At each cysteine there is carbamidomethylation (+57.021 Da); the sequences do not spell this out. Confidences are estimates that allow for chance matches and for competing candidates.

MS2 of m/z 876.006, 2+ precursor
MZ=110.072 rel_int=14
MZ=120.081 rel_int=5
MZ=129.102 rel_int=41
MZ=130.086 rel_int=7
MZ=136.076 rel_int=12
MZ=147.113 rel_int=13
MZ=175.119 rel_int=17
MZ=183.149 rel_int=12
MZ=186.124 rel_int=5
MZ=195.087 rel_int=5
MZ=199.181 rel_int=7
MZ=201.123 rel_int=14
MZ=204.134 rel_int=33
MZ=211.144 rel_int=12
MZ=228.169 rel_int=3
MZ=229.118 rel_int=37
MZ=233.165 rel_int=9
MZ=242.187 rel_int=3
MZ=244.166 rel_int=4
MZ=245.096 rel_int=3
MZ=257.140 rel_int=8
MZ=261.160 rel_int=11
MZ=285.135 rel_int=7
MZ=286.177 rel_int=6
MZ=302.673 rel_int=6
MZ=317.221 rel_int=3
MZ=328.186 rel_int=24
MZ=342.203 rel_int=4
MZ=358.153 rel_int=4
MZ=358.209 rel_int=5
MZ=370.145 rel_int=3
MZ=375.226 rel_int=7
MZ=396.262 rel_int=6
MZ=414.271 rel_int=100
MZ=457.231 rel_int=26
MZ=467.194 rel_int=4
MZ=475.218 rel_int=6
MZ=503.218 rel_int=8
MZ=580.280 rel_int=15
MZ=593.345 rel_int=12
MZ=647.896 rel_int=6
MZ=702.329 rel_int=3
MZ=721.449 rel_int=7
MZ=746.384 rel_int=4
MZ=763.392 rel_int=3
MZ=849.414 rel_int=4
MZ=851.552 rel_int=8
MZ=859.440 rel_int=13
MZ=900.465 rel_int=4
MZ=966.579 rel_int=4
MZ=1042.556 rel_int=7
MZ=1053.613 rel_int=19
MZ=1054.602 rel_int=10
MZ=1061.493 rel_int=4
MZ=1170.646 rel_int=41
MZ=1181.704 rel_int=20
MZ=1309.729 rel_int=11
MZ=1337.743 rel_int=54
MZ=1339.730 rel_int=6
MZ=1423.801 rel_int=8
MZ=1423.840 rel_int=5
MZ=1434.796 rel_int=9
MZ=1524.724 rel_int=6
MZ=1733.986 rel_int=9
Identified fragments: 129.102 = y1-H2O, 130.086 = y1-NH3, 147.113 = y1, 183.149 = internal PI-CO, 186.124 = y2-H2O, 201.123 = a2, 204.134 = y2, 211.144 = internal PI, 229.118 = b2, 242.187 = internal LK, 317.221 = y3, 328.186 = b3, 342.203 = internal LVE, 396.262 = y4-H2O, 414.271 = y4, 457.231 = b4, 647.896 = y12++, 851.552 = y8, 900.465 = b8, 966.579 = y9, 1053.613 = y10, 1181.704 = y11, 1337.743 = b12, 1423.840 = y13, 1434.796 = b13
Putative peptide: DLVELKSDRAPIPIGK, 0.99
Monoisotopic mass: 1749.9989 Da | Explained intensity: 60% | Cleavages seen: 11 of 15 | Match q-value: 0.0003 | From protein: glutamate synthase (ferredoxin) (LOC100827937, I1GRK9) | Precursor neutral mass: 1749.997 Da

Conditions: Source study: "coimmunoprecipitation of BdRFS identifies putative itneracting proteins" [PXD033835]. In terms of species, the sample is from Brachypodium distachyon. Experimental condition: material: leaf; health: healthy; extract: co-immunoprecipitation eluate, in-gel trypsin digest. Enzyme: trypsin. Analysis was carried out on Q Exactive HF. Fragment peaks have been charge-reduced to 1+ wherever their charge could be determined.